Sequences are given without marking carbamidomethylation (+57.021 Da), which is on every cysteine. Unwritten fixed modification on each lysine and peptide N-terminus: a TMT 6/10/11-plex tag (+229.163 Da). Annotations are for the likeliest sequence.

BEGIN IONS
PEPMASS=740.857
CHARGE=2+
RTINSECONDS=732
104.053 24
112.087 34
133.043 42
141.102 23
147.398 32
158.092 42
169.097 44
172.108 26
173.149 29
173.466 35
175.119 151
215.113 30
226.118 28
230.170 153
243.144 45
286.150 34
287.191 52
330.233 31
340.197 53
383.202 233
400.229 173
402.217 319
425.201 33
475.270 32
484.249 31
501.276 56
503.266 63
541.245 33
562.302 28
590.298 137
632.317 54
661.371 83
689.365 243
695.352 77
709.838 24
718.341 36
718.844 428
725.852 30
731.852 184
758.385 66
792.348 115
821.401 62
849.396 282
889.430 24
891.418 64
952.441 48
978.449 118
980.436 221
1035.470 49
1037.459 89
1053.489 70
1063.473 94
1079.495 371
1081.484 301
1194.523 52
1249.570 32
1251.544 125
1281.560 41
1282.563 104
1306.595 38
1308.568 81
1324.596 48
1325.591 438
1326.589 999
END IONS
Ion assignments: y1 = 175.119 | y4 = 400.229 | y5 = 501.276 | y6 = 632.317 | y7 = 792.348 | y8 = 891.418 | y9 = 978.449 | y10 = 1079.495 | y11 = 1194.523 | b1 = 287.191 | b2 = 402.217 | b3 = 503.266 | b4 = 590.298 | b5 = 689.365 | b6 = 849.396 | b7 = 980.436 | b8 = 1081.484 | b10 = 1249.570 | b11 = 1306.595 | y1-NH3 = 158.092 | y2-NH3 = 215.113 | y3-NH3 = 286.150 | y4-NH3 = 383.202 | y5-NH3 = 484.249 | b8-H2O = 1063.473 | a3 = 475.270 | a4 = 562.302 | a5 = 661.371 | a6 = 821.401 | a7 = 952.441 | a8 = 1053.489 | precursor-H2O++ = 731.852 | int. PA-CO = 141.102 | int. PA = 169.097 | int. PAG = 226.118 | imm. M = 104.053 | imm. R-NH3 = 112.087 | imm. C(cam) = 133.043 | whole tag = 230.170
Candidate: GDTSVCMTPAGR
Posterior probability: 0.99
Other contenders: none
Modifications: only the fixed ones
Chemical formula: C56[13C]4H102N17[15N]O21S2
Theoretical neutral mass: 1479.7013 Da
Explained intensity: 58%
Cleavages seen: 10 of 11
Protein: Uncharacterized protein (CTHT_0013180, G0S1D2)
Species: Chaetomium thermophilum

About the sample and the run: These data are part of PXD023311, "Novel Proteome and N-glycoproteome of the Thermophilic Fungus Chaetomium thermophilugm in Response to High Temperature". Origin (species): Thermochaetoides thermophila. Conditions of this sample: strain: CGMCC 3.17990; material: mycelium; medium: CCM medium; time: 3 days growth; temperature: 30, 50 and 55 °C mixed in one TMT set; fraction: 16. The peptides come from proteins digested with trypsin. Fragment spectra were generated by HCD and measured on Q Exactive Plus.